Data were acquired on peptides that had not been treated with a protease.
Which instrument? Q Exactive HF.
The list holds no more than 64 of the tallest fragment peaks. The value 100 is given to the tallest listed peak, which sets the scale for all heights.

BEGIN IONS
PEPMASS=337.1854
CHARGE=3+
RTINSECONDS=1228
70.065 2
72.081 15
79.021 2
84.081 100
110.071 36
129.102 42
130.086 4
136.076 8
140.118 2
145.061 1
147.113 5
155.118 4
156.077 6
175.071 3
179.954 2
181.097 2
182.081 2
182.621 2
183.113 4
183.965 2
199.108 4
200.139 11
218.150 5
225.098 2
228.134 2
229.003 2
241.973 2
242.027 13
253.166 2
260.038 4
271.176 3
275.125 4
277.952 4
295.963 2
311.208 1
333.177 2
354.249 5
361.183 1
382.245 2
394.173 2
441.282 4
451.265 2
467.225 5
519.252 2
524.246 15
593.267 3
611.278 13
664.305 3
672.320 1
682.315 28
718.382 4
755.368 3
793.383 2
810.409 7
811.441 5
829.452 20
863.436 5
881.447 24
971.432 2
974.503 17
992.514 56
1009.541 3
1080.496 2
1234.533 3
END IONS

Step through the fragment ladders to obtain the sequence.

In neutral form, the 3+ precursor at m/z 337.1854 has a mass of 1008.534 Da.

Series: y; read from: C-terminus; start: water plus a proton (19.018):
y1 182.081: +163.063 = Y
y3 467.225: +285.144 = a gap that fits E + R, or V + W (order open)
y4 524.246: +57.021 = G
y5 611.278: +87.032 = S
y6 682.315: +71.037 = A
y7 810.409: +128.094 = K
y8 881.447: +71.038 = A
Delta (MH+ - last y): 128.09 = K

The steps fix KAKASG[285.144]Y, where a mass stands for residues that they leave open.

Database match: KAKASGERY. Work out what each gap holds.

285.144 Da is ER, whose residues add up to 285.144.
Total: 1008.535 Da calculated, 1008.534 Da from the precursor.

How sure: 99%
Peaks accounted for: Imm-K-NH3 84.081 | Imm-Y 136.076 | y1 182.081 | b2-NH3 183.113 | b2 200.139 | int AKA 271.176 | b3-NH3 311.208 | b4-NH3 382.245 | y3 467.225 | y4 524.246 | y5-H2O 593.267 | y5 611.278 | y6-H2O 664.305 | y6 682.315 | y7-NH3 793.383 | y7 810.409 | b8-NH3 811.441 | y8-H2O 863.436 | y8 881.447 | prec 1009.541